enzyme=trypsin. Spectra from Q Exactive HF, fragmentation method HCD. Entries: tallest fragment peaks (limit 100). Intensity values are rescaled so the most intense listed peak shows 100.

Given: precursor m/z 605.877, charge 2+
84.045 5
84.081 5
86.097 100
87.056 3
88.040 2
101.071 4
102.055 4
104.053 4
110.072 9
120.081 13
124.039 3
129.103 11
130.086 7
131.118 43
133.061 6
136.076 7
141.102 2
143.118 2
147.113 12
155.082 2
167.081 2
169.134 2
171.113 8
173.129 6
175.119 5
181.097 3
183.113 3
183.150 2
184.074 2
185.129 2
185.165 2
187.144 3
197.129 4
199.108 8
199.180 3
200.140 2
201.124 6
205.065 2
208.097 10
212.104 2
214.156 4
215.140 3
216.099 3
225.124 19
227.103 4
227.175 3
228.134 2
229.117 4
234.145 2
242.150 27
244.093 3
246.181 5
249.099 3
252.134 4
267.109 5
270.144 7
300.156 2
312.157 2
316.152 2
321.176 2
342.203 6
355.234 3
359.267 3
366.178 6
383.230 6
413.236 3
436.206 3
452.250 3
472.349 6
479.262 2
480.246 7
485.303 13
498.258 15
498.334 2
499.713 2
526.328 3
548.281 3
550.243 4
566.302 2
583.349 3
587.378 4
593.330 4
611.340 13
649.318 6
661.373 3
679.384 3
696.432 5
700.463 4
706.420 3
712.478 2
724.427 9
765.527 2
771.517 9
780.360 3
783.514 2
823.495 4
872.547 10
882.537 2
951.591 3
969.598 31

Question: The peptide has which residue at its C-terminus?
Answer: Lysine (K).

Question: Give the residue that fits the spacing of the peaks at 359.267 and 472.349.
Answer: The residue matching the gap of 113.082 is leucine or isoleucine (L/I), residue mass 113.084.

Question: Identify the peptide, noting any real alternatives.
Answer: LQPTALDLLVK
Estimated probability: 0.99
Alternative assignments: none close

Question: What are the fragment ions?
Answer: 84.045 (immonium Q-NH3); 84.081 (immonium K-NH3); 86.097 (immonium L/I); 88.040 (immonium D); 101.071 (immonium Q); 129.103 (y1-H2O); 130.086 (y1-NH3); 147.113 (y1); 214.156 (a2); 225.124 (b2-NH3); 242.150 (b2); 246.181 (y2); 252.134 (PTA-H2O internal); 270.144 (PTA internal); 300.156 (ALD internal); 342.203 (LDL internal); 359.267 (y3); 383.230 (PTAL internal); 472.349 (y4); 485.303 (y9^2); 498.258 (PTALD internal); 587.378 (y5); 611.340 (PTALDL internal); 700.463 (y6); 872.547 (y8); 951.591 (y9-H2O); 969.598 (y9)

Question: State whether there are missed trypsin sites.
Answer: Count: 0.

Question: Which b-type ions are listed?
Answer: b2.